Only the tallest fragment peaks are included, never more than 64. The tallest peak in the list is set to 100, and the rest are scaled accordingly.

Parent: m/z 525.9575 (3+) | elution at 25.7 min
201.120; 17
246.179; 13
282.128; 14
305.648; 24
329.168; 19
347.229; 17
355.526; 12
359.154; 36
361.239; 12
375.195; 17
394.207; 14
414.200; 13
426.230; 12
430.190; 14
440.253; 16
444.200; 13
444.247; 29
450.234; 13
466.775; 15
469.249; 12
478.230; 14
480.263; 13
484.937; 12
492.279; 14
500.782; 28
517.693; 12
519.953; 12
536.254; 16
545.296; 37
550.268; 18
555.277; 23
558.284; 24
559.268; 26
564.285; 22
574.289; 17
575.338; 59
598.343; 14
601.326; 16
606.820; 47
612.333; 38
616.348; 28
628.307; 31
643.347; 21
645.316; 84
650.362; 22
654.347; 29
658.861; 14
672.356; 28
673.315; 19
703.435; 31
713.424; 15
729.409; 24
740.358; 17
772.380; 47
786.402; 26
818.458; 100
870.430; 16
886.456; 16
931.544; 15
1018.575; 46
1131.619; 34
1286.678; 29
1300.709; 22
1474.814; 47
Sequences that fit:
#1 TDKVNSIDKDLTVK [confident]
Mods: none | Formula: C67H118N18O25 | Calculated mass: 1574.8516 Da | Error: -0.6 ppm | Matched intensity: 39% | Bond coverage: 10 of 13 | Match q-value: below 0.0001 | Observed mass: 1574.851 Da
What each peak is:
246.179,y2
347.229,y3
359.154,internal DKD
426.230,b4-H2O
430.190,internal NSID
444.247,b4
500.782,y9-H2O++
519.953,p-H2O+++
550.268,b10-NH3++
558.284,b5
575.338,y5
616.348,y11++
645.316,b6
703.435,y6
818.458,y7
931.544,y8
1018.575,y9
1474.814,y13

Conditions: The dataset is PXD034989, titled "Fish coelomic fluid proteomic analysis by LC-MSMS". Digestion was done with trypsin. Instrument: timsTOF Pro.